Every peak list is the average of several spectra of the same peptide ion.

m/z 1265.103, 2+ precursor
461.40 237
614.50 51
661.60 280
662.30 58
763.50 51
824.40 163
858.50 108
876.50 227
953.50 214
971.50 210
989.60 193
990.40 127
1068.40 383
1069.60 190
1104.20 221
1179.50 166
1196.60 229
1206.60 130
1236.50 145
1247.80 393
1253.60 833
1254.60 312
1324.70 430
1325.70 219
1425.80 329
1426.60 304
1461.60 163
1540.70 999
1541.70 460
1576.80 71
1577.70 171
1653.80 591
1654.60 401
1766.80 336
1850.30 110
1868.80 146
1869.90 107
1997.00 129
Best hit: GQEFATEIIDTAGQDEYSILNSK (0.99)
Modified residues: none; Molecular formula: C109H169N27O42; Theoretical neutral mass: 2528.1918 Da; Cleavages seen: 13 of 22; Species: Schizosaccharomyces pombe; Residues whose order the peaks leave open: G1-A5, T6-E7, S18-I19, L20-K23
Peak annotations: y14 (1540.70) | y11 (1253.60) | y15 (1653.80) | y14 iso1 (1541.70) | y12 (1324.70) | y9 (1068.40) | y16 (1766.80) | y13 (1425.80) | y11 iso1 (1254.60) | y6 (661.60) | y4 (461.40) | y10 (1196.60) | b8 (876.50) | y12 iso1 (1325.70) | y8 (953.50) | b9-H2O (971.50) | b9 (989.60) | y9 iso1 (1069.60) | y10-NH3 (1179.50) | b14 (1461.60) | y7 (824.40) | b17 (1868.80) | y11-NH3 or y22++ (1236.50) | y18 (1997.00) | b9 iso1 (990.40) | b8-H2O (858.50) | b17 iso1 (1869.90) | b15 (1576.80) | b7 (763.50)

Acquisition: The specimen is from Schizosaccharomyces pombe. The fragmentation method was CID. Low-resolution MS/MS; allow 0.5 m/z on fragment masses.